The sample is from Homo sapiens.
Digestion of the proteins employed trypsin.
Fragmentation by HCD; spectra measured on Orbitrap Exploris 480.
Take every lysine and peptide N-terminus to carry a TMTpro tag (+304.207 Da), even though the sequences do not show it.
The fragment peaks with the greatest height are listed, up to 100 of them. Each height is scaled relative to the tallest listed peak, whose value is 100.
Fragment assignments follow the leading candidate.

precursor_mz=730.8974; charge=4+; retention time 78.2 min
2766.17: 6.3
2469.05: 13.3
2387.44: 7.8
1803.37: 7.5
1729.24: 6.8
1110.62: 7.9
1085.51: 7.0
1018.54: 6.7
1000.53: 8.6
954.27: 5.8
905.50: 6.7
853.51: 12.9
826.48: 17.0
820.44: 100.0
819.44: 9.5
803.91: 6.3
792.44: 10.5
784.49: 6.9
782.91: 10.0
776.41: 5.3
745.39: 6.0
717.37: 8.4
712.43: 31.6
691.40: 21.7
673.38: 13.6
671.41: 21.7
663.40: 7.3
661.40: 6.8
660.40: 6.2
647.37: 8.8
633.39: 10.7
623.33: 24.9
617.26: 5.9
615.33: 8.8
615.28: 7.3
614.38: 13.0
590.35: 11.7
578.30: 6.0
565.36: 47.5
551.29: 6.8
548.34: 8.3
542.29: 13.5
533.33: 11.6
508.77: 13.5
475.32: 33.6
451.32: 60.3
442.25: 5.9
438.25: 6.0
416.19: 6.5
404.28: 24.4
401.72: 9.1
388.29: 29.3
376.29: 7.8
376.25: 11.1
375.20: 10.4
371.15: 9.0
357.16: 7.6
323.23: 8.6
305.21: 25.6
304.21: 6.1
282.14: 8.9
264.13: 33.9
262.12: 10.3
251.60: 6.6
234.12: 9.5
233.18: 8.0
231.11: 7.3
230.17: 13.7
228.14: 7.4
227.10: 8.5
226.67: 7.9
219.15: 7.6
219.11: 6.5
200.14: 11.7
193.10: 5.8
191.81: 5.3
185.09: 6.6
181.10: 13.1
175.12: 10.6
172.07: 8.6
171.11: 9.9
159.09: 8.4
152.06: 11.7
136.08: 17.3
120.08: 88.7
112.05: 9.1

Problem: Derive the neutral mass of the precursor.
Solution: Take the m/z, subtract 1.00728, multiply what remains by 4, and you get 2919.560 Da.

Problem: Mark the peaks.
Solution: 451.32: y1+ | 565.36: y2+ | 712.43: y3+ | 826.48: y4+ | 1110.62: y7+ | 792.44: y11++ | 404.28: b1+ | 533.33: b2+ | 590.35: b3+ | 691.40: b4+ | 820.44: b5+ | 1018.54: b7+ | 548.34: y2-NH3+ | 673.38: b4-H2O+ | 1000.53: b7-H2O+ | 376.29: a1+ | 663.40: a4+ | 172.07: internal GN | 200.14: internal NL-CO | 219.11: internal AF | 227.10: internal EP | 228.14: internal NL | 234.12: internal FN-CO | 262.12: internal FN | 375.20: internal FNL | 120.08: immonium F | 305.21: intact tag

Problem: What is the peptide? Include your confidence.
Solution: VEGTEPTTAFNLFVGNLNFNK [confident]

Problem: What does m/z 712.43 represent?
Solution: m/z 712.43 is assigned as y3+, that is, the last 3 residues (FNK), charge 1+.